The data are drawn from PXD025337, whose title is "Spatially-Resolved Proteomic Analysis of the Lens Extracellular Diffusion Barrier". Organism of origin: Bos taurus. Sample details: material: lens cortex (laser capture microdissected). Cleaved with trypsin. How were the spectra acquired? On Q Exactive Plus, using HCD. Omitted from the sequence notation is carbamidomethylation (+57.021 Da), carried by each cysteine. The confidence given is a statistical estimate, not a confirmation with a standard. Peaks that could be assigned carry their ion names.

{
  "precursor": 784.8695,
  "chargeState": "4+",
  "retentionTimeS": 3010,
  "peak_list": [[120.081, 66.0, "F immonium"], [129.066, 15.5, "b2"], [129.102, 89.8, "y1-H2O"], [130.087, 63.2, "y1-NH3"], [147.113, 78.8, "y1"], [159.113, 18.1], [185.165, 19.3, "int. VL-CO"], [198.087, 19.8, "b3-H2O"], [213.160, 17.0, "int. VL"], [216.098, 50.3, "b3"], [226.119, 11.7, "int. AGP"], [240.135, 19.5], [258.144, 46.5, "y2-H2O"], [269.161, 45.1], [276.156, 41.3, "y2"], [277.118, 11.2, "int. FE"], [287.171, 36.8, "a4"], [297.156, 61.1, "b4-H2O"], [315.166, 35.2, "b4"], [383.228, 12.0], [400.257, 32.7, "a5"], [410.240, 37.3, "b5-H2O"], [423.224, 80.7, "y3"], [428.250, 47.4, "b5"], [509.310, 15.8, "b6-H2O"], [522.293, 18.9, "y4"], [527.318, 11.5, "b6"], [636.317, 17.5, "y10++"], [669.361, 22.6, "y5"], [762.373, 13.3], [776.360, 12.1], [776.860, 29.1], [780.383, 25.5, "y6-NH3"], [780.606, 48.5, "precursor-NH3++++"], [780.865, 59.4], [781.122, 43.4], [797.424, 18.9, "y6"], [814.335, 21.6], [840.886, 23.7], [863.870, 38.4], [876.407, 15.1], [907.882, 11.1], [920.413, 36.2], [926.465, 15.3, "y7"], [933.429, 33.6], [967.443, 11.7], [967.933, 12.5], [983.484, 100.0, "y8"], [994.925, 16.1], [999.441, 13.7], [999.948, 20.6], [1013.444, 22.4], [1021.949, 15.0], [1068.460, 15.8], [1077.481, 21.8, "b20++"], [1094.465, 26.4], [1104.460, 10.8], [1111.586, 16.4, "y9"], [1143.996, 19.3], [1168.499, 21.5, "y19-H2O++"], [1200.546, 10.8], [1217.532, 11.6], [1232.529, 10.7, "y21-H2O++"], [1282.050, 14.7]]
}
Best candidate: AGSVLVQAGPWVGYEQANCKGEQFVFEK plus a calcium ion in place of two protons (+37.947 Da), site not determined 0.90
Protein match: Beta-crystallin B2 (CRYBB2, P02522); Position in protein: 49-76; Organism: Bos taurus; Neutral mass: 3135.449 Da